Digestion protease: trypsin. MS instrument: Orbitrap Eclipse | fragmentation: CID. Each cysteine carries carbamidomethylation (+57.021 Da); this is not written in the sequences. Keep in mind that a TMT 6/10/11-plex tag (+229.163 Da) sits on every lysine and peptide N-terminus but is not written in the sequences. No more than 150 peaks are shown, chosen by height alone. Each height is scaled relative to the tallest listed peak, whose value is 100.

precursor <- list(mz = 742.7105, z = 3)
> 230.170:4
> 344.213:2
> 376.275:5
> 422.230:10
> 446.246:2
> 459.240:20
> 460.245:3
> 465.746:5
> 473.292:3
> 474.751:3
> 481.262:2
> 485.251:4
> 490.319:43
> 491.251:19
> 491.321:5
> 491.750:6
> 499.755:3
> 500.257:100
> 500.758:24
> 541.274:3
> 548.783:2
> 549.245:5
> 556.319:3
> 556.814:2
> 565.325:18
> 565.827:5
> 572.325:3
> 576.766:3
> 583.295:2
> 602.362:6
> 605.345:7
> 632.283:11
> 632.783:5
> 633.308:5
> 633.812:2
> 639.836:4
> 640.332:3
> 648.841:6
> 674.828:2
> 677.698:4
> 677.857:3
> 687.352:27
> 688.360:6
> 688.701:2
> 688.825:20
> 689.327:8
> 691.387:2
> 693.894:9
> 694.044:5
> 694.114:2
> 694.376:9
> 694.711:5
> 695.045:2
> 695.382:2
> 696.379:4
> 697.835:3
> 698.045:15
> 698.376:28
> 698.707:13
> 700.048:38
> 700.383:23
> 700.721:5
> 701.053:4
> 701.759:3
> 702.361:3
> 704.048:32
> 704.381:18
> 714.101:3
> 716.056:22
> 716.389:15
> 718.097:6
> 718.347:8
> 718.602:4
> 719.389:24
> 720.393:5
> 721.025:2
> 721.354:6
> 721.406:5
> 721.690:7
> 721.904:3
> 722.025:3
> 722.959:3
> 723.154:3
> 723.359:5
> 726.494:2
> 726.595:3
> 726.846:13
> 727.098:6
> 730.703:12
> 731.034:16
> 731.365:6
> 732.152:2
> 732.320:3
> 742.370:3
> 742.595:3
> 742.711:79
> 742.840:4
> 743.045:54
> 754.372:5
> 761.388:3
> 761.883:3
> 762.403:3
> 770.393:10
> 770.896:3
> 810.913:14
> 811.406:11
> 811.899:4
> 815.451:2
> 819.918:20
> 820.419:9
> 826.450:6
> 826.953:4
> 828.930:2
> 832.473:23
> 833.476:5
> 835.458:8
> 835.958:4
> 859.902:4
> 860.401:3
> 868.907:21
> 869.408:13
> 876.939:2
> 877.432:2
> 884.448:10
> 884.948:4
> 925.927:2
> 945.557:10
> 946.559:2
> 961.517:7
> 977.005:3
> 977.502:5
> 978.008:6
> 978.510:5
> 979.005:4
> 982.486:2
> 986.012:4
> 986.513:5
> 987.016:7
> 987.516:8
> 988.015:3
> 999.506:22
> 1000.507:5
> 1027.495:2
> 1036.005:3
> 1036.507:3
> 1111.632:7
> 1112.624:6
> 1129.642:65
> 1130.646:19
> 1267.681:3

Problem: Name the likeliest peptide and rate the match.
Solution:
#1 NDIDRSS[Phospho]PSLINDNK (prob. 0.98)

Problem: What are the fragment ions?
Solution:
500.257: b7-H3PO4^2
742.711: parent^3
1129.642: y8
743.045: parent^3 iso1
490.319: y2
687.352: b4
719.389: y4
500.758: b7-H3PO4^2 iso1
832.473: y5
999.506: b7-H3PO4
868.907: b13^2
688.825: b10-H2O^2
459.240: b2
819.918: b13-H3PO4^2
1130.646: y8 iso1
565.325: y8^2
869.408: b13^2 iso1
632.283: b9-H2O^2
945.557: y6
422.230: b5^2
770.393: y11^2
884.448: y13^2
820.419: b13-H3PO4^2 iso1
835.458: y13-H3PO4^2
689.327: b10-H2O^2 iso1
1111.632: y8-H2O
605.345: y3
688.360: b4 iso1
648.841: b10-H3PO4^2
1000.507: b7-H3PO4 iso1
754.372: b11^2
565.827: y8^2 iso1
720.393: y4 iso1
465.746: b6^2
632.783: b9-H2O^2 iso1
376.275: y1
549.245: b7^2
833.476: y5 iso1
491.321: y2 iso1
721.406: y11-H3PO4^2
884.948: y13^2 iso1
859.902: b13-H2O^2
230.170: whole tag
835.958: y13-H3PO4^2 iso1
770.896: y11^2 iso1
640.332: internal PSLIND
702.361: y4-NH3
761.388: y11-H2O^2
572.325: b3
721.904: y11-H3PO4^2 iso1
697.835: b10^2
473.292: y2-NH3
860.401: b13-H2O^2 iso1
460.245: b2 iso1
556.319: y8-H2O^2
762.403: b12-H3PO4^2
556.814: y8-NH3^2
815.451: y5-NH3
344.213: b1
946.559: y6 iso1
925.927: b14^2
548.783: b8-H3PO4^2
876.939: b14-H3PO4^2

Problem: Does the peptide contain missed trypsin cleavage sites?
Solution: 1 left uncut: after R5.

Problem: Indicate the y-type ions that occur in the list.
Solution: y1, y2, y3, y4, y5, y6, y8, y11 and y13.